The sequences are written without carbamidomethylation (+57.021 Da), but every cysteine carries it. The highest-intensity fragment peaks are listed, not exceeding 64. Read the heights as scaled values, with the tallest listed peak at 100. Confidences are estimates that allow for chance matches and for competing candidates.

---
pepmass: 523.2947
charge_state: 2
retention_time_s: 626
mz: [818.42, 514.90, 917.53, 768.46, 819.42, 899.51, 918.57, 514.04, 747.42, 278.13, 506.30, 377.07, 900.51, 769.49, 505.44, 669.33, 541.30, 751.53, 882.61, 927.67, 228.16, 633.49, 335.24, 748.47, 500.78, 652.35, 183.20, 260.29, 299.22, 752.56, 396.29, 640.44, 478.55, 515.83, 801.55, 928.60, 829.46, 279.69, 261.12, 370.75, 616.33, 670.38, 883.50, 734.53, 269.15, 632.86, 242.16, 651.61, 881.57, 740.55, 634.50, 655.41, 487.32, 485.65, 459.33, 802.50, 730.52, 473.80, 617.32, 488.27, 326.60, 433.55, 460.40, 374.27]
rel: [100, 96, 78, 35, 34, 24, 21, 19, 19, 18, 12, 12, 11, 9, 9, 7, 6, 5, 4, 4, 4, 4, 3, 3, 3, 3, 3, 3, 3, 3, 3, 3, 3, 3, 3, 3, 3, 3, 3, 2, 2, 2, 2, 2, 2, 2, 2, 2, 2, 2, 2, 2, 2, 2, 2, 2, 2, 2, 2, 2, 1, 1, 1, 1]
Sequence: KVANQQVMK
Posterior probability: 99%
PTMs: none
Molecular formula: C44H80N14O13S
Calculated mass: 1044.5750 Da
Mass error: -0.1 ppm
Explained intensity: 66%
Cleavages seen: 8 of 8
Termini: one end was not made by the enzyme
Peak assignments: [(278.13, "y2"), (377.07, "y3"), (505.44, "y4"), (633.49, "y5"), (747.42, "y6"), (818.42, "y7"), (917.53, "y8"), (228.16, "b2"), (299.22, "b3"), (541.30, "b5"), (669.33, "b6"), (768.46, "b7"), (899.51, "b8"), (616.33, "y5-17"), (396.29, "b4-17"), (652.35, "b6-17"), (514.04, "p-18^2+"), (634.50, "y5 isotope"), (670.38, "b6 isotope"), (748.47, "y6 isotope"), (769.49, "b7 isotope"), (819.42, "y7 isotope"), (918.57, "y8 isotope")]

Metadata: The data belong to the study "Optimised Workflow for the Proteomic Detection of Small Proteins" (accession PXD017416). Sample from Bacillus subtilis subsp. subtilis str. 168. Conditions of this sample: strain: 168 trp+; material: cells; extract: trypsin digest; method: LTQ Orbitrap Elite, CID. Proteins were digested with trypsin. Spectra were acquired by CID fragmentation. Low-resolution MS/MS; allow 0.5 m/z on fragment masses.